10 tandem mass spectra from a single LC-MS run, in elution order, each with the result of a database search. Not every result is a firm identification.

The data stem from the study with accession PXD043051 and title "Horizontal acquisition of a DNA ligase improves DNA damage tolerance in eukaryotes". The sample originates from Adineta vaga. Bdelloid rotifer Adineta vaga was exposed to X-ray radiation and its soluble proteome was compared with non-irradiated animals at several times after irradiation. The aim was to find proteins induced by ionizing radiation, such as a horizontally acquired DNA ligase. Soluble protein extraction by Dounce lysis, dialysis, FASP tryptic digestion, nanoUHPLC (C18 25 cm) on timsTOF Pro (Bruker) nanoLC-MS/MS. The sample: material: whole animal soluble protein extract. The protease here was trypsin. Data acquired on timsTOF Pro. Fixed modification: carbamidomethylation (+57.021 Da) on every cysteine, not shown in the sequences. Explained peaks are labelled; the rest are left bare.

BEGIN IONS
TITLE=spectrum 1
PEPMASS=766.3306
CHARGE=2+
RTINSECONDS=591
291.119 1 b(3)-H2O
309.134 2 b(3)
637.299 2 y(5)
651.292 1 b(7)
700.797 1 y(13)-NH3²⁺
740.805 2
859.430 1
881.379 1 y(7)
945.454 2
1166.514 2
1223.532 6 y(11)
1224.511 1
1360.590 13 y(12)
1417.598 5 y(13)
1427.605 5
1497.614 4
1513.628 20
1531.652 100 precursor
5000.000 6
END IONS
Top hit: NGHAGDVDENGYQR
Confidence: 90%
Elemental formula: C61H90N22O25 | Precursor error: +1.2 ppm | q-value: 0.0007

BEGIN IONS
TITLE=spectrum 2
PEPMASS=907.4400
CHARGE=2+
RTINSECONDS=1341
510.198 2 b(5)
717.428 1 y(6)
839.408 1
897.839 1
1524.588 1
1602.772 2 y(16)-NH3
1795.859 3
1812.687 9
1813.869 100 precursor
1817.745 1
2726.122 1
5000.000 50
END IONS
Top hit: HGAEDGGTVSADKIDVSR
Confidence: 60%
Next best: something else 40%

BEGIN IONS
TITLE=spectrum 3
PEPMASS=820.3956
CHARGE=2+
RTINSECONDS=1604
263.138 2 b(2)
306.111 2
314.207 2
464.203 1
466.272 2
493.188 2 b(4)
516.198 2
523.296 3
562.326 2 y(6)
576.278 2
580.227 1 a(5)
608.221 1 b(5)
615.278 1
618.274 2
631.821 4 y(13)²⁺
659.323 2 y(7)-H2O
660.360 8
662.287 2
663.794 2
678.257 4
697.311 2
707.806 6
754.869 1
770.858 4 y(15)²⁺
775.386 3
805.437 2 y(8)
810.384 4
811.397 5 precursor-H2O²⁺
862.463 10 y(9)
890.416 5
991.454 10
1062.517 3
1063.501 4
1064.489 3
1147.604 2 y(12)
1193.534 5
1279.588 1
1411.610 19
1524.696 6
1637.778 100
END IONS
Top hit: VYDDDAVGKDSIGSAK
Confidence: 99%
Elemental formula: C69H110N18O28 | Precursor error: +1.8 ppm | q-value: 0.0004

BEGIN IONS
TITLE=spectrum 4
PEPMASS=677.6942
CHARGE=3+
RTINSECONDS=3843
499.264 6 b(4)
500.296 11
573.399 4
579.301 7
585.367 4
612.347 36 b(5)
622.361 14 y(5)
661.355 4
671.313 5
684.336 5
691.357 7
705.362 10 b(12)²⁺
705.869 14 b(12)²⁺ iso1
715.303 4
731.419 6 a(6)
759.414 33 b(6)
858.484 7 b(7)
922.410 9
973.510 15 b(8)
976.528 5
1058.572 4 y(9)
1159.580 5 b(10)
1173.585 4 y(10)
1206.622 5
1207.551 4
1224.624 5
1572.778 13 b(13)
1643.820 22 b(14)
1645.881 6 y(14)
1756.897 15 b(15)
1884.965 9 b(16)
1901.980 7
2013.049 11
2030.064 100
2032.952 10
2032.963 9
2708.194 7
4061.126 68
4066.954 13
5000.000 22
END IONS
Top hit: RNDILFVDEGIHYAIQK
Confidence: 99%
Elemental formula: C92H143N25O27 | Precursor error: +1.1 ppm | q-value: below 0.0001

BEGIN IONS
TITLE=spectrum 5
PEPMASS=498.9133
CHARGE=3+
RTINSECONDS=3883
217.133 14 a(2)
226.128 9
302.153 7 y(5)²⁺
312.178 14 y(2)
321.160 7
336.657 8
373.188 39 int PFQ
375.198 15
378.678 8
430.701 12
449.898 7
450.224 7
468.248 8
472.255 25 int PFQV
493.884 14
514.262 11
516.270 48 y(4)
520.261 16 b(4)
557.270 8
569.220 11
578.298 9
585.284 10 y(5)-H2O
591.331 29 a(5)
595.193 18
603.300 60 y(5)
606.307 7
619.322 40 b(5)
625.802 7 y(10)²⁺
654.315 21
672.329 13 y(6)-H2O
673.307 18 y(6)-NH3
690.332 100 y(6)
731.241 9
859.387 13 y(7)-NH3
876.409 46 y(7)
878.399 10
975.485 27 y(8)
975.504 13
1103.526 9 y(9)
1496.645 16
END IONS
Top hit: FPFQVWSSGFHR
Confidence: 99%
Elemental formula: C73H95N19O16 | Precursor error: -1.6 ppm | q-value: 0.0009

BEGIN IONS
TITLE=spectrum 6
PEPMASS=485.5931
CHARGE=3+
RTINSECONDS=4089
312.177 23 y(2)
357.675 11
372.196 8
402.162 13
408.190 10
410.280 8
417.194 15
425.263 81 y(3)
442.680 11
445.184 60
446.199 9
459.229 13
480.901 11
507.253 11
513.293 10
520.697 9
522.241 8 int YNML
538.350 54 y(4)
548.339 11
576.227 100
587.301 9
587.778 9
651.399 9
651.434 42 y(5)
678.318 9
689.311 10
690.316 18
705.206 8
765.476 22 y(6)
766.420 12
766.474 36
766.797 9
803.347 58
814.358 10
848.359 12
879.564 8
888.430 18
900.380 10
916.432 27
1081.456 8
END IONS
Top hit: (pyro)-QGYNMLNLLIHR
Confidence: 90%
Elemental formula: C65H103N19O17S | Precursor error: +5.1 ppm | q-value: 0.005

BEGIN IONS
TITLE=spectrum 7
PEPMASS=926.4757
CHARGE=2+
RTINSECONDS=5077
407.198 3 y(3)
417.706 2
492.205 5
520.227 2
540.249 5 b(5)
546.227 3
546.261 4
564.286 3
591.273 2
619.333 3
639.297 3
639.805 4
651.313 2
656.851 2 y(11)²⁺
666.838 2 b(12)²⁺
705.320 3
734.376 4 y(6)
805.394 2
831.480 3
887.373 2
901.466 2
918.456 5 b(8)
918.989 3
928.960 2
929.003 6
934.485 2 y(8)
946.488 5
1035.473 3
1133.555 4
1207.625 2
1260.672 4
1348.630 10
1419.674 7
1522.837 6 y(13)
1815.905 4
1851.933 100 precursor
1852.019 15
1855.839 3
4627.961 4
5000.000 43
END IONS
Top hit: (pyro)-QMSPLIHQSIDVLMEK
Confidence: 90%
Elemental formula: C81H134N20O25S2 | Precursor error: +5.3 ppm | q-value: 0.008

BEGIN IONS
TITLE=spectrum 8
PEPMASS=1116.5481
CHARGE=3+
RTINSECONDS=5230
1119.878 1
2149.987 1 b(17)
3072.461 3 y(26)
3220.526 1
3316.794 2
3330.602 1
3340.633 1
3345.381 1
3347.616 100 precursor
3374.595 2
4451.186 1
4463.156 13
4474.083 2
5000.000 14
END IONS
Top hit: KFPAITNCTSIDWYHEWPEEALISVANR
Confidence: 60%
Next best: something else 40%

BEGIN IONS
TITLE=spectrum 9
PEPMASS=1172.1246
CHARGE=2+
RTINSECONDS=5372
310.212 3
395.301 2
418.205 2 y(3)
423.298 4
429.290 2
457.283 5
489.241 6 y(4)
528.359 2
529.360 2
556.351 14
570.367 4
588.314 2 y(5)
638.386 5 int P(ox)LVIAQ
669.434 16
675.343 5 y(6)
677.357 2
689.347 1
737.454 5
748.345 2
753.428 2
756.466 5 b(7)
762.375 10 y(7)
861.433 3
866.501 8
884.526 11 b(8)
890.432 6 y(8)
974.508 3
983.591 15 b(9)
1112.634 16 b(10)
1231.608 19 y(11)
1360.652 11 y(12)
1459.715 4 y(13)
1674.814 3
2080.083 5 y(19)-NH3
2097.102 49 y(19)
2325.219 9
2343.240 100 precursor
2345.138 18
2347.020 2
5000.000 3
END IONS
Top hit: FVP(ox)LVIAQVEPMLQSSVANER
Confidence: 99%
Elemental formula: C104H171N27O32S | Precursor error: +1.8 ppm

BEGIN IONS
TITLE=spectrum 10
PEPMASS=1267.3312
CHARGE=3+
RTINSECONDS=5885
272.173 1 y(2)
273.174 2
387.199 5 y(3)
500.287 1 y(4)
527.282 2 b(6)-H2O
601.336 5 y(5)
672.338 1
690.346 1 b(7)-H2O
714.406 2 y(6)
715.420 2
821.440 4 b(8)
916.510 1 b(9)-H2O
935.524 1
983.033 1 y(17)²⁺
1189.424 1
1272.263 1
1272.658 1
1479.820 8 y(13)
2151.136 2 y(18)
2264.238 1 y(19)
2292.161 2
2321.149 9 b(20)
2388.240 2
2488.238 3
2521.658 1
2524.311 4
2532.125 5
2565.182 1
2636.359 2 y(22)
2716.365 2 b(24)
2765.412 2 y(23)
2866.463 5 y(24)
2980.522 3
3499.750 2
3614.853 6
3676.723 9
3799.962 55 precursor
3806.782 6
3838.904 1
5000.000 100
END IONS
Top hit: SVIGSTYLLTENEELWEKDLPAQVEQLITLDPR
Confidence: 90%
Elemental formula: C170H271N41O57 | Precursor error: +4.0 ppm | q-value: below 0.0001